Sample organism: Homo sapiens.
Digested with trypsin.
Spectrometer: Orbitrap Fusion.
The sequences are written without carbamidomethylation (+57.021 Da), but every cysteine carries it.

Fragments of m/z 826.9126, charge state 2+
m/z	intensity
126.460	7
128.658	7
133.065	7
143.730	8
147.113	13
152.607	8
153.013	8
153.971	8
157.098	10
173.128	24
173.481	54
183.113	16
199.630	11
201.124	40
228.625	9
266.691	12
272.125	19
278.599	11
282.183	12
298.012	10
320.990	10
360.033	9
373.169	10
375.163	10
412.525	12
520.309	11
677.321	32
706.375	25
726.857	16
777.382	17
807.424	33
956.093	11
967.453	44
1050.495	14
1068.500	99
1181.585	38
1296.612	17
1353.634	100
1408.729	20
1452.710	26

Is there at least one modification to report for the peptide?
No reportable modification.

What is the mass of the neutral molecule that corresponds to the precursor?
Neutral mass = 2 × (m/z − 1.00728) = 1651.811 Da.

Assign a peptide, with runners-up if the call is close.
VTVGDITCTGEGTSKK - 99%

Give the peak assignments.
{"y1": 147.11, "y5": 520.31, "y7": 706.38, "y8": 807.42, "y9": 967.45, "y10": 1068.50, "y11": 1181.59, "y12": 1296.61, "y13": 1353.63, "y13^2": 677.32, "y14": 1452.71, "y14^2": 726.86, "y15^2": 777.38, "b2": 201.12, "y10-18": 1050.50, "b2-18": 183.11, "b3-18": 282.18, "a2": 173.13, "int(VG)": 157.10, "int(VGD)": 272.13}

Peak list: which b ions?
b2.